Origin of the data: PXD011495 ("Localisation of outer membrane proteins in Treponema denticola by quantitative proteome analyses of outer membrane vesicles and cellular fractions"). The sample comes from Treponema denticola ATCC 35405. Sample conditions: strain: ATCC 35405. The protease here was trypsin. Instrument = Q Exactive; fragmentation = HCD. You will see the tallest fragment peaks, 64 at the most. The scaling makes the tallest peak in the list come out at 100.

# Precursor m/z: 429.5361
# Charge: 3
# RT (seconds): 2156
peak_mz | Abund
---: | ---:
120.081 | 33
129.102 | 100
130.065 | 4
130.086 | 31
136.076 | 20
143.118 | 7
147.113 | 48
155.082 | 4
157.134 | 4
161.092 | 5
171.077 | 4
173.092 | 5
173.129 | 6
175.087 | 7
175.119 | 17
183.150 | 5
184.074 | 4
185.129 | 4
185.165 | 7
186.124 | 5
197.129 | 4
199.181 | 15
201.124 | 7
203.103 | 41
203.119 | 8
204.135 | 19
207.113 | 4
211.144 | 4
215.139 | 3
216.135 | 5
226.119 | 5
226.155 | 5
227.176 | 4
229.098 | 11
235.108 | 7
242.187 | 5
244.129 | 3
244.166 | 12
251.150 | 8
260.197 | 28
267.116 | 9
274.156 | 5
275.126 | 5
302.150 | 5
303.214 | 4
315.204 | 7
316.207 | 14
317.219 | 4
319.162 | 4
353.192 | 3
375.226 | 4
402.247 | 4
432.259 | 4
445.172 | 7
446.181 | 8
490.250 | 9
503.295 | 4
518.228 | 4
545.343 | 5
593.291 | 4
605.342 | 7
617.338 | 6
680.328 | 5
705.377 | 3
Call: M[+15.9949]FATDSKDDLK
Match probability: 98%
Other candidates: none found
Modified residues: oxidation on M1
Elemental formula: C54H87N13O21S
Monoisotopic mass: 1285.5860 Da
Explained intensity: 43%
Backbone bonds with an ion: 5 of 10
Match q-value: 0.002
From protein: ornithine decarboxylase (TDE_1109, Q73NP3)
Residues: 116-126
Measured neutral mass: 1285.586 Da
Stretches of unproven order: M1-D5, S6-K7
Identified fragments:
| m/z | ion |
|---|---|
| 120.081 | imm(F) |
| 129.102 | y(1)-18 |
| 130.086 | y(1)-17 |
| 147.113 | y(1) |
| 242.187 | y(2)-18 |
| 260.197 | y(2) |
| 267.116 | a(2) |
| 302.150 | b(3)-64 |
| 353.192 | y(6)^2+ |
| 375.226 | y(3) |
| 490.250 | y(4) |
| 518.228 | b(5)-64 |
| 705.377 | y(6) |